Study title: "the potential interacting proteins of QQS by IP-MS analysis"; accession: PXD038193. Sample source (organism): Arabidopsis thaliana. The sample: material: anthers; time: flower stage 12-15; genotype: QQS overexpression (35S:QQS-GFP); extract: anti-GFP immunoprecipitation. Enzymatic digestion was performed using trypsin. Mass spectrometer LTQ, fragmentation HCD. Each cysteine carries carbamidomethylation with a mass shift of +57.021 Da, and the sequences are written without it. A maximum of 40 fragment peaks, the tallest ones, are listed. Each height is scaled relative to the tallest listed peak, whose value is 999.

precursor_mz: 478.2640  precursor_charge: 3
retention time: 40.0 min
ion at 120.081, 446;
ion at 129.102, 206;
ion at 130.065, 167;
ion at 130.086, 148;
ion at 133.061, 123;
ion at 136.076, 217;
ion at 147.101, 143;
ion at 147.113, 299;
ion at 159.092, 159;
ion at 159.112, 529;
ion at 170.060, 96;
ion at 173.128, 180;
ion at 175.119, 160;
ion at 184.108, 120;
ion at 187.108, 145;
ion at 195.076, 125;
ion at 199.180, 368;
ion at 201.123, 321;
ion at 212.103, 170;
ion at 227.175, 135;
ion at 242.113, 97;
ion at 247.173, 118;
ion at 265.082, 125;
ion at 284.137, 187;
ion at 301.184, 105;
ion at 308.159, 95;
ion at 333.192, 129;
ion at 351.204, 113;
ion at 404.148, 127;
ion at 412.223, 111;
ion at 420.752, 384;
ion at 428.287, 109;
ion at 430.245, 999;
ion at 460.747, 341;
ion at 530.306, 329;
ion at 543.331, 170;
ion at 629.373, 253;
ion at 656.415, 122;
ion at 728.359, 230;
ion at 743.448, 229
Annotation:
175.119,y1
530.306,y4
629.373,y5
187.108,b2
159.112,a2
Peptide call: SVSTAASSLVQNLR
Confidence: good
Formula: C59H105N19O22
Precursor mass error: +1.4 ppm
Likely interfering peptide: NPSLLPWK/2 at m/z 477.77, with y1 147.113, b2 212.103, y2 333.192, y3 430.245, y4 543.331, y5 656.415, y6 743.448